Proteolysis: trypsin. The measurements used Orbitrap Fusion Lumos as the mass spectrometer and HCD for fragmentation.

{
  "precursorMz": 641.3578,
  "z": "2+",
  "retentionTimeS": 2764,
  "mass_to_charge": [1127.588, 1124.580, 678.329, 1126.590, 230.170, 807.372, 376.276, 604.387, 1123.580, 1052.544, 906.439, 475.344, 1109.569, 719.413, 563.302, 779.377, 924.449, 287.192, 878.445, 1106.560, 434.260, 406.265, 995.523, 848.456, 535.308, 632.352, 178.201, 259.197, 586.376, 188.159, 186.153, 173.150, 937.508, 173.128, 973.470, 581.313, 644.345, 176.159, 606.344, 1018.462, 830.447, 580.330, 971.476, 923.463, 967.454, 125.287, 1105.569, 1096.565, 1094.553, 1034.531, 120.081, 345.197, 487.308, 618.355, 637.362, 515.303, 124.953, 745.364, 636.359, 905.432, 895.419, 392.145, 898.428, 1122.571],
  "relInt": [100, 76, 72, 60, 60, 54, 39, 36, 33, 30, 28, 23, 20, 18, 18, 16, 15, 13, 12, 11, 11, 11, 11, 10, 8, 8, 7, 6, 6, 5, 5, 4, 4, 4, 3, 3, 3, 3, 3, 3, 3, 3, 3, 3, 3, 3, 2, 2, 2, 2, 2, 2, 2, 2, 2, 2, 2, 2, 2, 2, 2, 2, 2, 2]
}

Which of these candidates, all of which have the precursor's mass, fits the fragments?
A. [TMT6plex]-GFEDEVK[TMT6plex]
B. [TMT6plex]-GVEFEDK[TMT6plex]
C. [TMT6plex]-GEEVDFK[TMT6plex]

Answer: A ([TMT6plex]-GFEDEVK[TMT6plex]). A count of matched b and y ions gives 12 for A, 5 for B and 5 for C.

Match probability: 99%
Matched peaks: 120.081 -> immonium F | 230.170 -> intact tag | 259.197 -> a1 | 287.192 -> b1 | 376.276 -> y1 | 392.145 -> int. FED | 406.265 -> a2 | 434.260 -> b2 | 475.344 -> y2 | 535.308 -> a3 | 563.302 -> b3 | 586.376 -> y3-H2O | 604.387 -> y3 | 632.352 -> prec-H2O²⁺ | 678.329 -> b4 | 719.413 -> y4 | 779.377 -> a5 | 807.372 -> b5 | 830.447 -> y5-H2O | 848.456 -> y5 | 878.445 -> a6 | 906.439 -> b6 | 995.523 -> y6